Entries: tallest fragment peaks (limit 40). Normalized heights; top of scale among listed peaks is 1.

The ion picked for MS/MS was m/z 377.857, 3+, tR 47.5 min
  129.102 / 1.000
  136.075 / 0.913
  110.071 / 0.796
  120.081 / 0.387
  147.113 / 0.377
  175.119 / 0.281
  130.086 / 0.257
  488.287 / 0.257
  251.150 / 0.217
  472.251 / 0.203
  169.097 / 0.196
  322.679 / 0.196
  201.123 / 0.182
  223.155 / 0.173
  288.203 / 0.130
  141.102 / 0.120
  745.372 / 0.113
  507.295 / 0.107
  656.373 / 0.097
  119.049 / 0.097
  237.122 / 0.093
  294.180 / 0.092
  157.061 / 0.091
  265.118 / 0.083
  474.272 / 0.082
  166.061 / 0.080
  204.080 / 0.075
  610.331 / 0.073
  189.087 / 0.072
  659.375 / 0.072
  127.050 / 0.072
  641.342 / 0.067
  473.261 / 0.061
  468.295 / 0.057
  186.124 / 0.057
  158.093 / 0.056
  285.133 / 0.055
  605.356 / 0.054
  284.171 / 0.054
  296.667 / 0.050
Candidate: YSEFHALHK, 98%
Modified residues: none | Calculated mass: 1130.5509 Da | Intensity explained: 52% | Bond coverage: 4 of 8 | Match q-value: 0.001 | Measured neutral mass: 1130.549 Da | Stretches of unproven order: Y1-F4, A6-L7
Explained peaks: imm(H) at 110.071 | imm(F) at 120.081 | y1-H2O+ at 129.102 | y1-NH3+ at 130.086 | imm(Y) at 136.075 | y1+ at 147.113 | y2+ at 284.171 | y4+ at 468.295 | y5+ at 605.356

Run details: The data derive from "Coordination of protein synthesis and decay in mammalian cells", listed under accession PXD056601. The sample material stems from Mus musculus. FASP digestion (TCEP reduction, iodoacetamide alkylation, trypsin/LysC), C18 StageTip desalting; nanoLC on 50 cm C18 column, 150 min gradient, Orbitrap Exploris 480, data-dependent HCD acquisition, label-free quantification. Digestion: trypsin. Instrument and fragmentation method: Orbitrap Exploris 480, HCD.